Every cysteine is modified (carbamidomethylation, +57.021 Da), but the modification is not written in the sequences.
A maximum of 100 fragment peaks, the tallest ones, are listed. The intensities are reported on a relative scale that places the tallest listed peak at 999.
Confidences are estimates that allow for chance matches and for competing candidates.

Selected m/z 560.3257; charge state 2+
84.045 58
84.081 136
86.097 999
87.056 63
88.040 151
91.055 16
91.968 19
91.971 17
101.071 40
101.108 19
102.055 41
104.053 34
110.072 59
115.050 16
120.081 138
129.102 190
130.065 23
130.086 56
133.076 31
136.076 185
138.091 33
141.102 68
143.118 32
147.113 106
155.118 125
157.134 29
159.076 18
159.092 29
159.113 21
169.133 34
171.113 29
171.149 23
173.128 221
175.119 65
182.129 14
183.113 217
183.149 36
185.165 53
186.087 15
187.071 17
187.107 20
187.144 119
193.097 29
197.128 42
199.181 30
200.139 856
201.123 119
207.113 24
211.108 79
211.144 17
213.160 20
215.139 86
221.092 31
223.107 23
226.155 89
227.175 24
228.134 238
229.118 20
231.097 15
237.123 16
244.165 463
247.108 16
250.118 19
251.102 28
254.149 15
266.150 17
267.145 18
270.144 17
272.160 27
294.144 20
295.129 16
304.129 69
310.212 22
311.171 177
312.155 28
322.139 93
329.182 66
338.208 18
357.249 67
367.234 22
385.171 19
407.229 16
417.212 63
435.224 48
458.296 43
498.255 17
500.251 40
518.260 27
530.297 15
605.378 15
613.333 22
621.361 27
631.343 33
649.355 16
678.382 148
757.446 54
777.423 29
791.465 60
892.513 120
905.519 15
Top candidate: NLTIGYTLPK
Conf.: 85%
Other possibilities: NITLGYTLPK (confidence 10%)
The sequence fits with Ile and with Leu.
Modifications: none; Formula: C52H86N12O15; Calculated mass: 1118.6336 Da; Precursor error: +2.9 ppm; Matched intensity: 66%; Backbone bonds with an ion: 8 of 9; Precursor neutral mass: 1118.637 Da
Peaks accounted for, taking the likeliest candidate: 84.081 immonium K-NH3; 86.097 immonium L/I; 87.056 a1; 101.108 immonium K; 129.102 y1-H2O; 130.086 y1-NH3; 136.076 immonium Y; 143.118 int(IG-CO); 147.113 y1; 171.113 int(IG); 183.149 int(LP-CO); 187.144 int(LT-CO); 193.097 int(GY-CO); 197.128 int(LT-H2O); 200.139 a2; 211.108 b2-NH3; 211.144 int(LP); 215.139 int(LT); 221.092 int(GY); 226.155 y2-H2O; 228.134 b2; 244.165 y2; 254.149 int(TIG-H2O); 272.160 int(TIG); 304.129 int(GYT-H2O); 311.171 b3-H2O; 312.155 b3-NH3; 322.139 int(GYT); 329.182 b3; 357.249 y3; 435.224 int(TIGY); 458.296 y4; 621.361 y5; 678.382 y6; 791.465 y7; 892.513 y8

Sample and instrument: Protease for the digest: trypsin. Which instrument and fragmentation? Q Exactive and HCD.